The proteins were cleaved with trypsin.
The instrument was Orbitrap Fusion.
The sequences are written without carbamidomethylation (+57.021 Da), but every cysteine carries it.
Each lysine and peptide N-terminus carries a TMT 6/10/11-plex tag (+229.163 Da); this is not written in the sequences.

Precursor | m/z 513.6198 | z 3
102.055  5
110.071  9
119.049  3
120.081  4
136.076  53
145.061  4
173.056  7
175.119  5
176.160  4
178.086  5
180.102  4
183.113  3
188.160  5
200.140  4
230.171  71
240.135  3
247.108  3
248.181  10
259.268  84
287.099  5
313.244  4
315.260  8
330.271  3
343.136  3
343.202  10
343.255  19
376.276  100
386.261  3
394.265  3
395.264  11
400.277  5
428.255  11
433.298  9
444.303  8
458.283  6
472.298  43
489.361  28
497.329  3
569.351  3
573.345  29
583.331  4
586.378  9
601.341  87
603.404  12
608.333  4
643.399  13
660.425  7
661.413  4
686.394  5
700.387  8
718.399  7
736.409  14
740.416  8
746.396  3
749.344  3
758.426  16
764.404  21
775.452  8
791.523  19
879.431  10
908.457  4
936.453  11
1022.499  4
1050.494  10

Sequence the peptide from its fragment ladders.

The precursor ion (m/z 513.6198, charge 3+) has a neutral mass of 1537.838 Da.

y series from the C-terminal end, starting value H2O + H+ (19.018):
y1 376.276: +357.258 = K(+229.16)
y2 489.361: +113.085 = L/I
y3 603.404: +114.043 = N
y4 660.425: +57.021 = G
y5 775.452: +115.027 = a mass that would fit D
Gap between the last y ion and the whole peptide (MH+): 763.39 = a stretch that the mass alone does not identify

Starting from a proton (1.007), the b series reads from the N-terminus:
b1 343.255: +342.248 = L/I with the terminal +229.16
b2 472.298: +129.043 = E
b3 601.341: +129.043 = E
b4 764.404: +163.063 = Y
b5 879.431: +115.027 = a mass that would fit D
b6 936.453: +57.022 = G
b7 1050.494: +114.041 = N
Gap between the last b ion and the whole peptide (MH+, less water): 470.34 = a mass that would fit K(+229.16) + L/I

So far the sequence reads LEEY<115.027>GNLK, with masses in place of the unread parts. Each L may be isoleucine.

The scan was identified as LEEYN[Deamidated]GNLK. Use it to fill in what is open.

The gap of 115.027 is N[Deamidated], calculated 115.027.
Whole peptide: calculated 1537.839 Da, measured 1537.838.

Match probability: 99%
Annotated peaks:
102.055,imm E
136.076,imm Y
145.061,int(N[Deamidated]G-CO)
173.056,int(N[Deamidated]G)
230.171,cleaved tag
287.099,int(N[Deamidated]GN)
315.260,a1+
343.255,b1+
376.276,y1+
444.303,a2+
472.298,b2+
489.361,y2+
573.345,a3+
583.331,b3-H2O+
586.378,y3-NH3+
601.341,b3+
603.404,y3+
643.399,y4-NH3+
660.425,y4+
736.409,a4+
746.396,b4-H2O+
758.426,y5-NH3+
764.404,b4+
775.452,y5+
879.431,b5+
908.457,a6+
936.453,b6+
1022.499,a7+
1050.494,b7+